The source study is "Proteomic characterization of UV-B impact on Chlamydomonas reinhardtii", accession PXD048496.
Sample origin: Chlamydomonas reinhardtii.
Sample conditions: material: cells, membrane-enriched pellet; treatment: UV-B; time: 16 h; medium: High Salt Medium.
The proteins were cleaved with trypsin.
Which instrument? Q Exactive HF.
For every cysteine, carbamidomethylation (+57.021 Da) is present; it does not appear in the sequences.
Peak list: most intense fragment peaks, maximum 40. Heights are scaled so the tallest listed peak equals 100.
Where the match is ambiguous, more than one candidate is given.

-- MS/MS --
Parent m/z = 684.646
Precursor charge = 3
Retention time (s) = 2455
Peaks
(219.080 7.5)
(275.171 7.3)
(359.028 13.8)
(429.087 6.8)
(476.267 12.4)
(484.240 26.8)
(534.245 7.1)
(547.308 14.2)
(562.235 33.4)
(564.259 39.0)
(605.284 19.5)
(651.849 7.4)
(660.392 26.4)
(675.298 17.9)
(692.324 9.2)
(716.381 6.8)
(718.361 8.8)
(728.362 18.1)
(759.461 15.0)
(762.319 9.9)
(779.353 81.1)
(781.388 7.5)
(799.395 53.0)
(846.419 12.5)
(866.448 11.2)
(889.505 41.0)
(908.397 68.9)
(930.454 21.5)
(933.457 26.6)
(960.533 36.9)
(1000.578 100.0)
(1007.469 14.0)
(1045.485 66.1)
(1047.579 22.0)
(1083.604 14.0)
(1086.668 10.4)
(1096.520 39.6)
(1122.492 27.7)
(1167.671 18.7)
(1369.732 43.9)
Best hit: SPVAEPFAMDVESQSSDGAK, 99%
Cleavages seen: 10 of 19
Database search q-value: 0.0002
Protein's organism: Chlamydomonas reinhardtii
Observed mass: 2050.916 Da
Marked peaks: 275.171 y3, 484.240 b5, 562.235 internal PFAMD, 564.259 y6, 675.298 y7-NH3, 692.324 y7, 728.362 b7, 762.319 y8-NH3, 779.353 y8, 781.388 b8-H2O, 799.395 b8, 908.397 y9, 930.454 b9, 1007.469 y10, 1122.492 y11